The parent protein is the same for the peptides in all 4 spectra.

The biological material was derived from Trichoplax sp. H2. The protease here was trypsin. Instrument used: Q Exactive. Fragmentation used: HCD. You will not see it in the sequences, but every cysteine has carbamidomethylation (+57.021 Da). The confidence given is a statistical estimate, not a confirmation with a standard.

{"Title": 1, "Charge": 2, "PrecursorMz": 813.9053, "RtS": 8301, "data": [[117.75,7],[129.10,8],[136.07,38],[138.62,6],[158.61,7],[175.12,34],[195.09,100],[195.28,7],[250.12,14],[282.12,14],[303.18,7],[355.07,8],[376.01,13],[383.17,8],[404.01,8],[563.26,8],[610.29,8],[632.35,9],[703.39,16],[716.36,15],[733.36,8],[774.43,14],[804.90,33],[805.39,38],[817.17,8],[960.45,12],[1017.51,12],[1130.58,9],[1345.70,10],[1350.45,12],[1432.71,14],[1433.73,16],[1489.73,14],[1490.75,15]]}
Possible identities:
1. HGSTNINEAACLLAR - firm, 99%
Matched peaks: 175.12 -> y1, 195.09 -> b2, 282.12 -> b3, 383.17 -> b4, 610.29 -> b6, 632.35 -> y5, 703.39 -> y6, 774.43 -> y7, 804.90 -> parent-H2O^2, 805.39 -> parent-NH3^2, 1017.51 -> y9, 1130.58 -> y10, 1345.70 -> y12, 1432.71 -> y13, 1489.73 -> y14, 1490.75 -> y14+i

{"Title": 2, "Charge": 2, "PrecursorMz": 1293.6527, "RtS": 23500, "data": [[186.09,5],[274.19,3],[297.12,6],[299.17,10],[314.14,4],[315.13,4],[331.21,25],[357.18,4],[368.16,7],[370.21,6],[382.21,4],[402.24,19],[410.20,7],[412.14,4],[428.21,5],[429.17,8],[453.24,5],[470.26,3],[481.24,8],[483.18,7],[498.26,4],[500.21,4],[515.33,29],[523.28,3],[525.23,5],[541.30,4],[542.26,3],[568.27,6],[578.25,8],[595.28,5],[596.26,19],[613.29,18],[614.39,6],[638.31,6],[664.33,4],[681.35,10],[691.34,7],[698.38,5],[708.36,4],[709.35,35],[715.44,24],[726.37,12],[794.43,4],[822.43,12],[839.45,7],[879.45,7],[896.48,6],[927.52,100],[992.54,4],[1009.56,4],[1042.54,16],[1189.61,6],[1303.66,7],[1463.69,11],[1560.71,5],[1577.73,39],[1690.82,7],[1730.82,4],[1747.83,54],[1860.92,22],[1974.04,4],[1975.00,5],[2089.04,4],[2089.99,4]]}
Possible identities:
1. LANAGADIIGINCNFDPDTVLAGVR - firm, 99%
Matched peaks: 186.09 -> int. AN, 274.19 -> y2, 299.17 -> b3, 314.14 -> int. ANAG, 315.13 -> int. AGAD, 331.21 -> y3, 357.18 -> int. GADI, 370.21 -> b4, 402.24 -> y4, 410.20 -> b5-NH3, 481.24 -> b6-NH3, 498.26 -> b6, 515.33 -> y5, 595.28 -> b7-H2O, 596.26 -> b7-NH3, 613.29 -> b7, 614.39 -> y6, 698.38 -> a8, 708.36 -> b8-H2O, 709.35 -> b8-NH3, 715.44 -> y7, 726.37 -> b8, 822.43 -> b9-NH3, 839.45 -> b9, 879.45 -> b10-NH3, 896.48 -> b10, 927.52 -> y9, 992.54 -> b11-NH3, 1009.56 -> b11, 1042.54 -> y10, 1189.61 -> y11, 1303.66 -> y12, 1463.69 -> y13, 1560.71 -> y14-NH3, 1577.73 -> y14, 1690.82 -> y15, 1730.82 -> y16-NH3, 1747.83 -> y16, 1860.92 -> y17, 2089.04 -> y19

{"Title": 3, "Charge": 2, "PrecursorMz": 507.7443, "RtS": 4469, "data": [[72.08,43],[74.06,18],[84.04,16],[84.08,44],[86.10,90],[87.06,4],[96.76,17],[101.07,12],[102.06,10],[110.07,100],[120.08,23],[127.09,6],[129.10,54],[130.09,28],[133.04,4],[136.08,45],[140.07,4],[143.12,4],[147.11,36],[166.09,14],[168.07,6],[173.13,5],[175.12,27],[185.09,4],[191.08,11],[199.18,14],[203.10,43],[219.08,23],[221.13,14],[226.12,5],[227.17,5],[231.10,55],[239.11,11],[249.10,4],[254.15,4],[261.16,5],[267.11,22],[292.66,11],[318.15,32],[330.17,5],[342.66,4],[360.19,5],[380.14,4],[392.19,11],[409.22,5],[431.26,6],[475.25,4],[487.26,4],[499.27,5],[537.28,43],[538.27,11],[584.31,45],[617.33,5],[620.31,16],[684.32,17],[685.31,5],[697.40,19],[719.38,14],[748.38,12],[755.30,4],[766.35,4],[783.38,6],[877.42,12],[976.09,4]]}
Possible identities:
1. HEMWGGGLK - firm, 99%
Matched peaks: 84.04 -> imm E-H2O, 84.08 -> imm K-NH3, 86.10 -> imm L/I, 102.06 -> imm E, 110.07 -> imm H, 129.10 -> y1-H2O, 130.09 -> y1-NH3, 147.11 -> y1, 239.11 -> a2, 249.10 -> b2-H2O, 267.11 -> b2, 380.14 -> b3-H2O, 431.26 -> y5, 617.33 -> y6, 748.38 -> y7, 755.30 -> b7, 877.42 -> y8
Probable second peptide in the scan: TEVM(ox)GASFR, charge 2, m/z 507.24; its peaks: 175.12 -> y1, 231.10 -> b2, 330.17 -> b3, 409.22 -> y3, 537.28 -> y5, 783.38 -> y7

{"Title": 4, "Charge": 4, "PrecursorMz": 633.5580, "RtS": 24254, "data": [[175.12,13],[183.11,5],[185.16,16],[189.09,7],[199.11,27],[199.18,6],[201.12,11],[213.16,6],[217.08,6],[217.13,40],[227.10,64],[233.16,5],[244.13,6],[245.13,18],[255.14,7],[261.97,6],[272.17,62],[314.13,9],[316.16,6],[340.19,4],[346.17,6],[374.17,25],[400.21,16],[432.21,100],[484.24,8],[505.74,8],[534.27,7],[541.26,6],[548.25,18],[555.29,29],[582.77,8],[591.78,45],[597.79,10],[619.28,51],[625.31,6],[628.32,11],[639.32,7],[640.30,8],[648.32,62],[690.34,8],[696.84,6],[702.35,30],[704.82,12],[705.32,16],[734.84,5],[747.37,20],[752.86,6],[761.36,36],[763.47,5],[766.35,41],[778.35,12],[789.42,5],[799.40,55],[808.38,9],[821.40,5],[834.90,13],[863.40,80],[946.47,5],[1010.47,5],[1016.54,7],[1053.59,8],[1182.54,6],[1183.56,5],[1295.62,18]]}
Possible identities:
1. TPDANKHGFVDIPEFPFAM(ox)EPR - firm, 99%
Matched peaks: 175.12 -> y1, 199.11 -> b2, 217.13 -> int. FP-CO, 227.10 -> int. PE, 245.13 -> int. FP, 255.14 -> y2-NH3, 272.17 -> y2, 314.13 -> b3, 316.16 -> int. PFA, 340.19 -> int. IPE, 374.17 -> b7-NH3^2, 400.21 -> y7-CH4SO^2, 432.21 -> y7^2, 484.24 -> y4-CH4SO, 505.74 -> y8^2, 534.27 -> b10^2, 548.25 -> y4, 555.29 -> y5-CH4SO, 582.77 -> b11-H2O^2, 591.78 -> b11^2, 619.28 -> y5, 639.32 -> b12-H2O^2, 648.32 -> b12^2, 696.84 -> b13^2, 702.35 -> y6-CH4SO, 761.36 -> b14^2, 766.35 -> y6, 799.40 -> y7-CH4SO, 834.90 -> b15^2, 863.40 -> y7, 946.47 -> y8-CH4SO, 1010.47 -> y8, 1182.54 -> b11, 1295.62 -> b12

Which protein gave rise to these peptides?
Hcy-binding domain-containing protein (TRIADDRAFT_63717, B3RR63, Trichoplax adhaerens).

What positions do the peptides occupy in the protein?
HGSTNINEAACLLAR (84-98), LANAGADIIGINCNFDPDTVLAGVR (195-219), TPDANKHGFVDIPEFPFAMEPR (243-264), HEMWGGGLK (319-327).

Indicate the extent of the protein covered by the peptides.
Residues covered: 71; residues in the protein: 368; coverage: 19%.